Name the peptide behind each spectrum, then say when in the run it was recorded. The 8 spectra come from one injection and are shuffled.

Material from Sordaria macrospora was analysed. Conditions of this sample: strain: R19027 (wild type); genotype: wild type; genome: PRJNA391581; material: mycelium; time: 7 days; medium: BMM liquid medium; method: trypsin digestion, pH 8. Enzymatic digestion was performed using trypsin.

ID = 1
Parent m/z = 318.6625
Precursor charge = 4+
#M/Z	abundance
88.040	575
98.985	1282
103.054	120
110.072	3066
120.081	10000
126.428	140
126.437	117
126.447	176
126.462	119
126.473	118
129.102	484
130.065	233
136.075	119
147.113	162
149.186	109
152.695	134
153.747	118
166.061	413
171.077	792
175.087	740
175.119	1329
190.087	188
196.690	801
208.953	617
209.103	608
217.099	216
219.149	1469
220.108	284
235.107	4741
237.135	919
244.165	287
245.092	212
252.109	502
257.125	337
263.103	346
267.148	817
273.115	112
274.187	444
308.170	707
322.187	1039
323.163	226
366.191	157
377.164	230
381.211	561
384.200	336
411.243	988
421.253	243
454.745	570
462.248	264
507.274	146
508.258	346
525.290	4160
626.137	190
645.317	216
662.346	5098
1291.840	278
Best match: TDFFVHNHVR
Reliability: 0.99
Marked peaks:
ion	m/z
Imm-F	120.081
y5	662.346
internal DF-CO	235.107
y4	525.290
Imm-H	110.072
y1	175.119
y3	411.243
internal VH	237.135
Imm-D	88.040
y7++	454.745
y6++	381.211
internal HN	252.109
y2	274.187
internal DF	263.103
y4-NH3	508.258
internal FVH	384.200
y5-NH3++	323.163
y5-NH3	645.317
y4-H2O	507.274
RT: 17.7 min

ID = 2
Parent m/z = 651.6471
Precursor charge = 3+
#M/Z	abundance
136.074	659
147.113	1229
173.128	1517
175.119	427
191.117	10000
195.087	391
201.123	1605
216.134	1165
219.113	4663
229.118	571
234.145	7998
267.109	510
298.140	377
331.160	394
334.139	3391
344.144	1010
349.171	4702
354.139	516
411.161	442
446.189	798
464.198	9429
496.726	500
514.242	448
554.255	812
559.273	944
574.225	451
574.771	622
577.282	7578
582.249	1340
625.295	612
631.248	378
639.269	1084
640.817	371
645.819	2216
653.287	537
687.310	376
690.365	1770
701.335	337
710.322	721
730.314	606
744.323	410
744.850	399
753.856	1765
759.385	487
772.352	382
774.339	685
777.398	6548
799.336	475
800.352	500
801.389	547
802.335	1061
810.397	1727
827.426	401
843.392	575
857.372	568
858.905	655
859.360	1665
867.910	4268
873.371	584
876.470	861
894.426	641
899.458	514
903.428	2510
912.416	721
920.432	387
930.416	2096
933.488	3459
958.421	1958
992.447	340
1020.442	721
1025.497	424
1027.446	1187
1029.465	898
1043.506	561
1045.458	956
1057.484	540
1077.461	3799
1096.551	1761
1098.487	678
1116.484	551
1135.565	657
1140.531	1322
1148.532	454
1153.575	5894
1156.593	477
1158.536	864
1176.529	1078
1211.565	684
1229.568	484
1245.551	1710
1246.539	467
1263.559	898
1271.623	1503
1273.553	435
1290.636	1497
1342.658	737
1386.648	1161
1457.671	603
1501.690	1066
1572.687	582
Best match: FADLSEHGYGVSILN[Deamidated]DSK
Reliability: 0.99
Marked peaks:
ion	m/z
a2	191.117
y4	464.198
y2	234.145
y5	577.282
y7	777.398
y11	1153.575
y3	349.171
b2	219.113
y16++	867.910
b10	1077.461
y9	933.488
b3	334.139
y17++	903.428
y12++	645.819
y6	690.365
y14++	753.856
y10	1096.551
y15++	810.397
b12-H2O	1245.551
internal LS	201.123
internal LS-CO	173.128
y12	1290.636
y1	147.113
y2-H2O	216.134
b11	1176.529
internal LN[Deamidated]D	344.144
y5-H2O	559.273
b12	1263.559
y8	876.470
y4-H2O	446.189
b9	1020.442
Imm-Y	136.074
y11-H2O	1135.565
y16-H2O++	858.905
y17-H2O++	894.426
internal DL	229.118
b8	857.372
y15-H2O++	801.389
internal SEH	354.139
internal EH	267.109
b7	800.352
y7-H2O	759.385
a11	1148.532
internal SEHG	411.161
y14-H2O++	744.850
y3-H2O	331.160
internal HG	195.087
a9	992.447
y13-H2O++	701.335
RT: 58.0 min

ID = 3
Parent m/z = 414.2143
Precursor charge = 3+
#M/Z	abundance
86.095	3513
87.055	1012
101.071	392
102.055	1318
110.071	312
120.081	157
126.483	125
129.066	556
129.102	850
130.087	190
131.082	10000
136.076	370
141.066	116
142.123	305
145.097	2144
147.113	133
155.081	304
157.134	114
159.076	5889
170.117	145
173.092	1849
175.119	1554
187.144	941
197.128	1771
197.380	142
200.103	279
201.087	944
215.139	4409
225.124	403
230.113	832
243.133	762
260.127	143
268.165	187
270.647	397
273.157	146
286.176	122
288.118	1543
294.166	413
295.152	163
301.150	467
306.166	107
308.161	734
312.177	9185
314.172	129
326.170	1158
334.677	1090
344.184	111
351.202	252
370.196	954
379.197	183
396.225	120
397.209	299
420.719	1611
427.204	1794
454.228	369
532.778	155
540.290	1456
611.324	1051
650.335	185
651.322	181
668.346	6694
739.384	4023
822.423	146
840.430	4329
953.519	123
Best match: SAEITAGAIDHR
Reliability: 0.99
Marked peaks:
ion	m/z
a2	131.082
y2	312.177
y6	668.346
b2	159.076
internal IT	215.139
y8	840.430
y7	739.384
Imm-L/I	86.095
internal TA-CO	145.097
internal TA	173.092
y3	427.204
internal IT-H2O	197.128
y8++	420.719
y1	175.119
b3	288.118
y4	540.290
Imm-E	102.055
y6++	334.677
y5	611.324
y7++	370.196
internal AE	201.087
internal IT-CO	187.144
internal TAG	230.113
internal EI	243.133
internal AG	129.066
internal TAGA	301.150
y2-H2O	294.166
internal EI-H2O	225.124
y4++	270.647
internal AG-CO	101.071
Imm-H	110.071
internal TA-H2O	155.081
internal AGA	200.103
internal ITA-H2O	268.165
y6-H2O	650.335
y6-NH3	651.322
y2-NH3	295.152
y10-H2O++	532.778
y8-H2O	822.423
a3	260.127
internal AEI	314.172
y9	953.519
internal ITA	286.176
b2-H2O	141.066
y5++	306.166
RT: 17.0 min

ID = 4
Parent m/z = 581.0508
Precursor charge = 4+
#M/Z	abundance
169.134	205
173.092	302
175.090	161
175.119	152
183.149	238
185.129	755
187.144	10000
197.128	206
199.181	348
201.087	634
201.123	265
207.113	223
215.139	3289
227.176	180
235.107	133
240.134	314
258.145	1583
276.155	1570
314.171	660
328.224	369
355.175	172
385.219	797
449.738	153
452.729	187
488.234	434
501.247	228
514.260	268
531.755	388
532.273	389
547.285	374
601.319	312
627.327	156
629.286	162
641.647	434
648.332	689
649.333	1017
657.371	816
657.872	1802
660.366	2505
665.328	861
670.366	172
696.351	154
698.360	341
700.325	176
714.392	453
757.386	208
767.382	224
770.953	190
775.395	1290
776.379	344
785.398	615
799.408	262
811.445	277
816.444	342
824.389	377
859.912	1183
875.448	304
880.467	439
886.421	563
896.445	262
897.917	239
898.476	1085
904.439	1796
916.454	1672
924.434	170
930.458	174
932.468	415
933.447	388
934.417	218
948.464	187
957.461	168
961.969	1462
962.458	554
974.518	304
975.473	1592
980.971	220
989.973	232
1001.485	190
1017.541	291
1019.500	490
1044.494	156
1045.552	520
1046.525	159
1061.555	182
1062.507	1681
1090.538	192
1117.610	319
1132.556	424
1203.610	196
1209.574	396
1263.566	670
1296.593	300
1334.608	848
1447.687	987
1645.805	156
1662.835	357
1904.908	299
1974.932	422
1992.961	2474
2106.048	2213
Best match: TLLAMERPISFSAEDIRDEK
Reliability: 0.99
Marked peaks:
ion	m/z
a2	187.144
b2	215.139
y5	660.366
y7	904.439
y9	1062.507
y8	975.473
y2-H2O	258.145
y2	276.155
y16++	961.969
y6	775.395
y17+++	665.328
internal DIR	385.219
internal LA	185.129
internal AE	201.087
y7-H2O	886.421
y8++	488.234
y16+++	641.647
y10	1209.574
internal PISFS	532.273
y9++	531.755
y4	547.285
b3	328.224
y14	1662.835
internal LL-CO	199.181
internal AE-CO	173.092
y11	1296.593
y16-H2O	1904.908
internal EDIR	514.260
internal IS	201.123
y15++	896.445
internal SF-CO	207.113
y6-H2O	757.386
b2-H2O	197.128
internal LL	227.176
y8-H2O	957.461
y14-NH3	1645.805
y9-H2O	1044.494
y12-H2O++	696.351
internal SF	235.107
RT: 55.8 min

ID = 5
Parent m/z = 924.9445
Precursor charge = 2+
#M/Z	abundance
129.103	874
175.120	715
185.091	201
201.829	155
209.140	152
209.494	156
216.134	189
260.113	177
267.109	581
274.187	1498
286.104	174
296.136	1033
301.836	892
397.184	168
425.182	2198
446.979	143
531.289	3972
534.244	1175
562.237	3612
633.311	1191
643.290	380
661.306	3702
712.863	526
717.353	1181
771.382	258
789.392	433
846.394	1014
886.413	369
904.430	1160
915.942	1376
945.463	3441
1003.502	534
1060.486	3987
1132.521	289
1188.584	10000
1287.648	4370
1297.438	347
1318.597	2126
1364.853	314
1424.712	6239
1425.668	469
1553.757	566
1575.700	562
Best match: ASHEHVKDVEADQEVR
Reliability: 0.99
Marked peaks:
ion	m/z
y10	1188.584
y12	1424.712
y11	1287.648
y9	1060.486
y4	531.289
b6	661.306
b5	562.237
y8	945.463
b4	425.182
b12	1318.597
y2	274.187
parent-H2O++	915.942
a6	633.311
y6	717.353
a5	534.244
b8	904.430
b3	296.136
y7	846.394
y1	175.120
internal HE	267.109
y13	1553.757
b14	1575.700
b9	1003.502
y12++	712.863
b7	789.392
b6-H2O	643.290
b8-H2O	886.413
b7-H2O	771.382
a4	397.184
RT: 3.9 min

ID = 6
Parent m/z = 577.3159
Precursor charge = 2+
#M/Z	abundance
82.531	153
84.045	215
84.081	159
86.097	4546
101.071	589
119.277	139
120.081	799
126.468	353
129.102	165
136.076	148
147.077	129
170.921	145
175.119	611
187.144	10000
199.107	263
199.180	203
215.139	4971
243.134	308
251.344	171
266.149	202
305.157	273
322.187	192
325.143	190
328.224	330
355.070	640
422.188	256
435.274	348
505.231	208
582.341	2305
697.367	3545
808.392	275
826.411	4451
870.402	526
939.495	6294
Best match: TLLEDFIFR
Reliability: 0.99
Marked peaks:
ion	m/z
a2	187.144
y7	939.495
b2	215.139
Imm-L/I	86.097
y6	826.411
y5	697.367
y4	582.341
Imm-F	120.081
y1	175.119
y3	435.274
b3	328.224
internal LE	243.134
y6-H2O	808.392
y2-NH3	305.157
Imm-E-H2O	84.045
internal LEDF	505.231
y2	322.187
RT: 83.6 min

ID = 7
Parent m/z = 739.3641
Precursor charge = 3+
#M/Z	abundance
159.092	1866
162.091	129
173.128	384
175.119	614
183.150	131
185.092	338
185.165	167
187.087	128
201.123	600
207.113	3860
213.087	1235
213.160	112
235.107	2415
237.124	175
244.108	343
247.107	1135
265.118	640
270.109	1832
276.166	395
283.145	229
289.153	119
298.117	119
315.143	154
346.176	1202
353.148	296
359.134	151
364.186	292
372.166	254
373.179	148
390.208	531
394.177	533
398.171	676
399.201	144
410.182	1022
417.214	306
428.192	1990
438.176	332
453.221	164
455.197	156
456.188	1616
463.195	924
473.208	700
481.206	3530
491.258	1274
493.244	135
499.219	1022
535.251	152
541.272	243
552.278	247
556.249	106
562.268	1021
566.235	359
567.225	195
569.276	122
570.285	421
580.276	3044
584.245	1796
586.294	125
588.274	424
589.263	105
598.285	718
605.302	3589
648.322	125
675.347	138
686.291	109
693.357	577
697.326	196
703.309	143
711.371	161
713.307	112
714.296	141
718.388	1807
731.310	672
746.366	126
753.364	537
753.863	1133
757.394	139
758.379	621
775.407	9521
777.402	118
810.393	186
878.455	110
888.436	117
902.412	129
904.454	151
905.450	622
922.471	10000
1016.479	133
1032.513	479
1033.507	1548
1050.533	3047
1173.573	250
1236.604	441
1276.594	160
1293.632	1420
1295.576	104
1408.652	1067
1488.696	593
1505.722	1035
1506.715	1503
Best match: SFYTVIPDGWQFGLNTNTR
Reliability: 0.99
Marked peaks:
ion	m/z
y8	922.471
y7	775.407
a2	207.113
y5	605.302
b4-H2O	481.206
y9	1050.533
b5-H2O	580.276
b2	235.107
Imm-W	159.092
internal PDG	270.109
y6	718.388
internal PDGWQ	584.245
internal PDGW	456.188
y9-NH3	1033.507
y13 iso1	1506.715
y11	1293.632
y4	491.258
internal PD	213.087
internal YTV-H2O	346.176
internal YT-H2O	247.107
y12	1408.652
y13	1505.722
b4	499.219
b5	598.285
b3	398.171
internal PDGWQF	731.310
internal YT	265.118
b8-H2O	905.450
y7-NH3	758.379
y1	175.119
internal TV	201.123
y13-NH3	1488.696
b6-H2O	693.357
y13++	753.364
y3	390.208
y9-H2O	1032.513
y10	1236.604
y5-NH3	588.274
y2	276.166
internal TV-CO	173.128
internal GW	244.108
internal PD-CO	185.092
internal YTV	364.186
internal GWQ	372.166
y4-H2O++	237.124
internal VI-CO	185.165
y8-NH3++	453.221
b6	711.371
b11-H2O	1276.594
internal WQ	315.143
y8-H2O	904.454
internal DGW	359.134
y3-NH3	373.179
y7-H2O	757.394
internal VI	213.160
RT: 89.9 min

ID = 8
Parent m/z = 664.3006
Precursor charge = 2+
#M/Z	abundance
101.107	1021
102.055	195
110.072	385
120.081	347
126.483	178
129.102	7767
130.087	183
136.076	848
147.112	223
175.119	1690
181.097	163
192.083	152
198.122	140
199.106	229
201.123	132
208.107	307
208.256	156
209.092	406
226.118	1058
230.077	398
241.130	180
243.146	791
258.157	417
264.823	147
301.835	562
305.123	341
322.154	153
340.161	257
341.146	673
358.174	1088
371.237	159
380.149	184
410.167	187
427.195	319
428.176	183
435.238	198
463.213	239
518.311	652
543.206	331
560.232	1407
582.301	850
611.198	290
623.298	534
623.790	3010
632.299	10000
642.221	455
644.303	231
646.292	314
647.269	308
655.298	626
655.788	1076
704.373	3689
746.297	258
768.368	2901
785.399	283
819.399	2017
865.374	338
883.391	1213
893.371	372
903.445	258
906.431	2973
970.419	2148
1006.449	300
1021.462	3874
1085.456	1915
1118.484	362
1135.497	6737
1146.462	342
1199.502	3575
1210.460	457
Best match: KNDSN[Deamidated]GEFIM[Oxidation]R
Reliability: 0.99
Marked peaks:
ion	m/z
parent-CH4SO++	632.299
y10-CH4SO	1135.497
y9-CH4SO	1021.462
y6-CH4SO	704.373
y10	1199.502
y8-CH4SO	906.431
y6	768.368
y7-CH4SO	819.399
y9	1085.456
y1	175.119
b5	560.232
y7	883.391
b3	358.174
parent-NH3++	655.788
b2-NH3	226.118
a1	101.107
y4	582.301
b2	243.146
b3-NH3	341.146
y4-CH4SO	518.311
parent-H2O++	655.298
y2-CH4SO	258.157
b8	893.371
Imm-F	120.081
a8	865.374
b5-NH3	543.206
b4-H2O	427.195
b9	1006.449
b7	746.297
b3-H2O	340.161
y3	435.238
Imm-E	102.055
b4-NH3	428.176
y2	322.154
RT: 20.8 min